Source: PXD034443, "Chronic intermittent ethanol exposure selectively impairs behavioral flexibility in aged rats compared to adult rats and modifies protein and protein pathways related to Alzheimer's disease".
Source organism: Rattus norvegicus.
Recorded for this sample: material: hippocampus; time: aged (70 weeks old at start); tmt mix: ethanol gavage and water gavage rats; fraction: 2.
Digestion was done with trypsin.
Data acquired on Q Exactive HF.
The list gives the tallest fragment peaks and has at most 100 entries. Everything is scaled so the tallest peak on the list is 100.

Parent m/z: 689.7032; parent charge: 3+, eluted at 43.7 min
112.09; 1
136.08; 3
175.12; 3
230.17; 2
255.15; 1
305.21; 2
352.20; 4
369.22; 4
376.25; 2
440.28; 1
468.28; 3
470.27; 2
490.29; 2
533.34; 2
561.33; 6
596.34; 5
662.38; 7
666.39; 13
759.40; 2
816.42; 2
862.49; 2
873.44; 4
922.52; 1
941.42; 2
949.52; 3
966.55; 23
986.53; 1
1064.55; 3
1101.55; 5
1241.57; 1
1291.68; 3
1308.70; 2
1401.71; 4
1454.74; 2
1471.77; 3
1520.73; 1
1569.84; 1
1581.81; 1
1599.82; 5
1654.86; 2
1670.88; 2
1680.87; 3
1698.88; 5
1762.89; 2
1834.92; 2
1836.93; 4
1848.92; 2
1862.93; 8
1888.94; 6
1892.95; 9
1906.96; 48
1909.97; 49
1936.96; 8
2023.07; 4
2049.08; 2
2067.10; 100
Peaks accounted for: 112.09 imm(R-NH3), 136.08 imm(Y), 175.12 y1, 255.15 y2-NH3, 305.21 intact tag, 352.20 y3-NH3, 369.22 y3, 440.28 a1, 468.28 b1, 470.27 y4, 596.34 b2, 666.39 y6, 759.40 b3, 816.42 b4, 862.49 y8-NH3, 873.44 b5, 949.52 y9-NH3, 966.55 y9, 986.53 b6, 1064.55 y10-NH3, 1101.55 b7, 1291.68 y13-NH3, 1308.70 y13, 1401.71 b10, 1454.74 y14-NH3, 1471.77 y14, 1581.81 y15-H2O, 1599.82 y15, 1670.88 a13, 1680.87 b13-H2O, 1698.88 b13, 2067.10 precursor
Sequence: [+304.2071]-YQYGGLN[+0.9840]SGRPVTPPR
How sure: firm, 99%
Formula: C86[13C]7H144N24[15N]2O27 | Calculated mass: 2066.0870 Da | Mass error: +0.4 ppm | Matched intensity: 56% | Cleavages seen: 11 of 15 | Order taken from the database: S8-R10, P11-V12